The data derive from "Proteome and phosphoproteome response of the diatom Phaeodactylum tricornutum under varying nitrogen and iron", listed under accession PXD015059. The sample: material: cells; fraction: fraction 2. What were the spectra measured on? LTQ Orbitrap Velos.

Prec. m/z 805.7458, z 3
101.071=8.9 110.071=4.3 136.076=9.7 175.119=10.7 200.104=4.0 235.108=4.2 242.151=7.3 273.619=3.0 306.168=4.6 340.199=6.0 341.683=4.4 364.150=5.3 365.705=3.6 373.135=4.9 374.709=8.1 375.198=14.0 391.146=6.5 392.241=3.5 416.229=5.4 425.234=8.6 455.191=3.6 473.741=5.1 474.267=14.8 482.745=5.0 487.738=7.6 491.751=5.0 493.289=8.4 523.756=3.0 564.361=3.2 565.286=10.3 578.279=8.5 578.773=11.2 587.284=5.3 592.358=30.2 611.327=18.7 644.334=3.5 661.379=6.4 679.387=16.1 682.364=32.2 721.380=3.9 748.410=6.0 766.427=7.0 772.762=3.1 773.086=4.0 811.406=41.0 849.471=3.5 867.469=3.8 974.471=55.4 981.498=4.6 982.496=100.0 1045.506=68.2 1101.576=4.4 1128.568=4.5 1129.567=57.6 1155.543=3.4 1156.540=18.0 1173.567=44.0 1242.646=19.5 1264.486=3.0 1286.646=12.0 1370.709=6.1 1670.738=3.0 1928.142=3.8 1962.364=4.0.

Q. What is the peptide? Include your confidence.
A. (+304.21)-STVSSTDFLQAYEAHVAER
Probability correct: 99%

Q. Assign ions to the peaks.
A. 101.07 is Imm-Q; 110.07 is Imm-H; 136.08 is Imm-Y; 175.12 is y1; 200.10 is internal QA; 235.11 is internal AY; 242.15 is internal LQ; 306.17 is y5++; 341.68 is y6++; 364.15 is internal TDF; 375.20 is y3; 391.15 is internal SSTD; 392.24 is b1; 474.27 is y4; 487.74 is y8++; 493.29 is b2; 564.36 is a3; 578.28 is y10-H2O++; 578.77 is y10-NH3++; 587.28 is y10++; 592.36 is b3; 611.33 is y5; 661.38 is b4-H2O; 679.39 is b4; 682.36 is y6; 748.41 is b5-H2O; 766.43 is b5; 811.41 is y7; 849.47 is b6-H2O; 867.47 is b6; 974.47 is y8; 982.50 is b7; 1045.51 is y9; 1101.58 is a8; 1129.57 is b8; 1155.54 is y10-H2O; 1156.54 is y10-NH3; 1173.57 is y10; 1242.65 is b9; 1286.65 is y11; 1370.71 is b10

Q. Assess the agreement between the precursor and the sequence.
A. The calculated value is m/z 805.7413, and the resulting error is +5.6 ppm.

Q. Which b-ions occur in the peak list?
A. b1, b2, b3, b4, b5, b6, b7, b8, b9 and b10.